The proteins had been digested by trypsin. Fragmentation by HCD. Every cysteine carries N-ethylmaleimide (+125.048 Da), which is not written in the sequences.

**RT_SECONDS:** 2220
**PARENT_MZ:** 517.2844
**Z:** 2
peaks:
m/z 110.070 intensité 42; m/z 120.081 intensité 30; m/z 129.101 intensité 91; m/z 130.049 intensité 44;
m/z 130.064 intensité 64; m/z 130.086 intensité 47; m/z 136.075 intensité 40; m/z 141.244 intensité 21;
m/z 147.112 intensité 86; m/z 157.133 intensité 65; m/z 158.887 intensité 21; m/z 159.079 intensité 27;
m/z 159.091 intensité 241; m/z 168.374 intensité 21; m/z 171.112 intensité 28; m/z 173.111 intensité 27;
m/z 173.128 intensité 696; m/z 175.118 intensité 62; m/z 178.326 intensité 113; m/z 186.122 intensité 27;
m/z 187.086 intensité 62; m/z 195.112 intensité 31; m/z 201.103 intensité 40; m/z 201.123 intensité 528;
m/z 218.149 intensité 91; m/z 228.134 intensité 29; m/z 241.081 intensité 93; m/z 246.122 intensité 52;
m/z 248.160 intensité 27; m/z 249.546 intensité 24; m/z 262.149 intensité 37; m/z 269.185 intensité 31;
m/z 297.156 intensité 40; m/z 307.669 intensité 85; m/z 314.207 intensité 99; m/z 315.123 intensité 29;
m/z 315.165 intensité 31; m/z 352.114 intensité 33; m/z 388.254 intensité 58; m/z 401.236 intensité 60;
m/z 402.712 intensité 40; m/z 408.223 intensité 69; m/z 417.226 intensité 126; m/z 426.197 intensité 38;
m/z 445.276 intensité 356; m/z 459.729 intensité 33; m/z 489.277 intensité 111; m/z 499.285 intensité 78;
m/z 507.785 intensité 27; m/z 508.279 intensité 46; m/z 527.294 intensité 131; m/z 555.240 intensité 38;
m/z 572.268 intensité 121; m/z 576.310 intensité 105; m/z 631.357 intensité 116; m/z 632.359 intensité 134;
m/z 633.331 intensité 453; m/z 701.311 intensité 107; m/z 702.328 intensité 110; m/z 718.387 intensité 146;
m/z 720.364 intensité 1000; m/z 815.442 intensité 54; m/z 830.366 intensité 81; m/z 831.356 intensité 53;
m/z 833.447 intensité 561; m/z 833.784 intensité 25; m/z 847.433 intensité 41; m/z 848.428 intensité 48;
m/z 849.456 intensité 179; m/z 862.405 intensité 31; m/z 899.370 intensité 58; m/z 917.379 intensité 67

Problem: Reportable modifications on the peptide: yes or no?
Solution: Nope.

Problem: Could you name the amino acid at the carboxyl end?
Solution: The residue is arginine (R).

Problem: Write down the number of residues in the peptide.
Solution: Peptide length = 11 residues.

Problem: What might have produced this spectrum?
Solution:
* SLLSGSGAVSR, almost certain

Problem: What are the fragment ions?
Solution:
* 171.112 = int(AV)
* 173.128 = a2+
* 175.118 = y1+
* 201.123 = b2+
* 228.134 = int(GAV)
* 262.149 = y2+
* 314.207 = b3+
* 315.165 = int(SGAV)
* 401.236 = b4+
* 408.223 = y9-H2O++
* 417.226 = y9++
* 489.277 = y5+
* 508.279 = precursor-H2O++
* 576.310 = y6+
* 633.331 = y7+
* 720.364 = y8+
* 815.442 = y9-H2O+
* 833.447 = y9+

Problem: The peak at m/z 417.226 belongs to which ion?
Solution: m/z 417.226 is assigned as y9++, that is, the last 9 residues (LSGSGAVSR), charge 2+.

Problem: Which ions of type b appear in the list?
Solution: b2, b3 and b4.

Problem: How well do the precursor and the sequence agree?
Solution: The theoretical m/z is 517.2855, which gives an error of -2.1 ppm.

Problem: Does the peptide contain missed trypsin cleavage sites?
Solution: No missed sites.